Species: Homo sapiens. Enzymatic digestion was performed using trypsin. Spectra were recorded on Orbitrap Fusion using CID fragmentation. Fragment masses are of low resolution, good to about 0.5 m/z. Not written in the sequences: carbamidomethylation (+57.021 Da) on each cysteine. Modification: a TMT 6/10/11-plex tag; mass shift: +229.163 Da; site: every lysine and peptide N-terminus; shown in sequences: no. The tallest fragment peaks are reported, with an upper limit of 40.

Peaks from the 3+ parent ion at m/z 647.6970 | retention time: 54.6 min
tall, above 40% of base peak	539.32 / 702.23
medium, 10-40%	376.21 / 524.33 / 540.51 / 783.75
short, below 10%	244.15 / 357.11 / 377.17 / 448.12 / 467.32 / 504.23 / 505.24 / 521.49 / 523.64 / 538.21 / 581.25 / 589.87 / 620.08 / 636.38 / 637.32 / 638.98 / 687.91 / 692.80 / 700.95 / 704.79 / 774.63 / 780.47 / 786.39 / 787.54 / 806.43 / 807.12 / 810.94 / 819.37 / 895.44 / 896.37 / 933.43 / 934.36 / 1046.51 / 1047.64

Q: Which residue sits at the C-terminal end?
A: Lysine, i.e. K.

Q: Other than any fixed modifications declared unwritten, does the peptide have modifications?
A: No, none to report.

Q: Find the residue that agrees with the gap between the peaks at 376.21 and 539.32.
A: Measured gap 163.11 versus residue mass 163.06: a match to tyrosine (Y).

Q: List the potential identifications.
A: EQLDAFIDQLYK 99%

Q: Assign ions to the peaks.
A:
- 376.21: y1 +K
- 539.32: y2 +Y
- 786.39: b5
- 933.43: b6 +F
- 467.32: b6++
- 1046.51: b7 +I
- 523.64: b7++
- 581.25: b8++ +D
- 702.23: b10++ +QL
- 783.75: b11++ +Y
- 636.38: b9-H2O++
- 377.17: y1 isotope
- 540.51: y2 isotope
- 787.54: b5 isotope
- 934.36: b6 isotope

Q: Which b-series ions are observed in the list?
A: b5, b6, b7, b8, b10 and b11.

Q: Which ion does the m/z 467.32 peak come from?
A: The peak at m/z 467.32 belongs to b6++, i.e. the first 6 residues (EQLDAF), charge 2+.